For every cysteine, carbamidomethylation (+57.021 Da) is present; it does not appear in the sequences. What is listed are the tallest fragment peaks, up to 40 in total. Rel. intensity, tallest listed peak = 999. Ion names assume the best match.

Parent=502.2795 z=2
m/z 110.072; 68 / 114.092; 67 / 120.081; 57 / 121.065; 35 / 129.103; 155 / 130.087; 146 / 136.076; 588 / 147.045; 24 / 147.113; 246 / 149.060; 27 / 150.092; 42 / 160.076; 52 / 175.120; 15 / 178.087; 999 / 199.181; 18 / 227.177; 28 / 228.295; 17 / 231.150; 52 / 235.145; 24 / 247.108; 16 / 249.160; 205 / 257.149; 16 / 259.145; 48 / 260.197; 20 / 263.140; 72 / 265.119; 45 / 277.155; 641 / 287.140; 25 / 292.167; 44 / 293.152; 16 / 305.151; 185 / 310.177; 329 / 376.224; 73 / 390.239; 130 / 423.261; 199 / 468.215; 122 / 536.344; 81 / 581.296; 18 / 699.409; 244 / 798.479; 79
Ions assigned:
129.103 → y1-H2O
130.087 → y1-NH3
136.076 → Y immonium
147.113 → y1
178.087 → a1
199.181 → int IL-CO
227.177 → int IL
235.145 → int VY-CO
263.140 → int VY
277.155 → a2
287.140 → b2-H2O
292.167 → y2-H2O
293.152 → y2-NH3
305.151 → b2
310.177 → y2
376.224 → int VYI
390.239 → int YIL
423.261 → y3
468.215 → b3
536.344 → y4
581.296 → b4
699.409 → y5
798.479 → y6
Best candidate: (ac)-YVYILYK, probability 90%
Theoretical neutral mass: 1002.5426 Da
Explained intensity: 85%
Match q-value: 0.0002
Organism: Bombyx mori
Measured neutral mass: 1002.544 Da
Order taken from the database: none

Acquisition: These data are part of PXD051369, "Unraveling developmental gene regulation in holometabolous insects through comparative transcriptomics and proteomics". The sample comes from Bombyx mori. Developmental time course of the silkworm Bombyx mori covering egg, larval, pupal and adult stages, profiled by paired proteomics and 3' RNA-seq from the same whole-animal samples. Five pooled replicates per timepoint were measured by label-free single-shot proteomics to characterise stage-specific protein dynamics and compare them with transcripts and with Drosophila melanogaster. Sample details: material: whole animal; time: pupa, day 3 post-pupation; stage: pupa. Digestion protease: trypsin. The instrument in this experiment was Orbitrap Exploris 480; ions were fragmented by HCD.